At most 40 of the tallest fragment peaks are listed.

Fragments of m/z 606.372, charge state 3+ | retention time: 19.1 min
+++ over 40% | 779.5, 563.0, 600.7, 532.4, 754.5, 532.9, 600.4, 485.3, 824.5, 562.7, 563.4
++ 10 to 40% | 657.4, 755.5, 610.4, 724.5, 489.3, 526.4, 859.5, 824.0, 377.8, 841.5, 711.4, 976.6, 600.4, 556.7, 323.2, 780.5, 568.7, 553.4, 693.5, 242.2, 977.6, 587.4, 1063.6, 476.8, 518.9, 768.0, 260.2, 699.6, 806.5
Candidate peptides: {"VAIIRTPPKSPATPKQL": 0.99}
Modified residues: none | Theoretical neutral mass: 1816.0935 Da | Matched intensity: 51% | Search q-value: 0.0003 | Organism: Homo sapiens | Precursor neutral mass: 1816.094 Da | Specificity: one end was not made by the enzyme
Ions assigned:
ion	m/z
y2-H2O	242.2
y2	260.2
y7++	377.8
y4	485.3
b10++	532.4
b5	553.4
b16+++	563.0
prec-H2O+++	600.7
y6	657.4
y13++	711.4
y7	754.5
b15++	779.5
y15++	824.0
y8	841.5
y16++	859.5
b9	976.6
b10	1063.6

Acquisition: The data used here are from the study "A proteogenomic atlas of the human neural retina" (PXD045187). The sample material stems from Homo sapiens. Sample conditions: material: neural retina; clinical group: healthy (no visual impairment). Enzyme: chymotrypsin. The spectra were recorded on timsTOF Pro 2. Fragment m/z values are accurate only to about 0.5.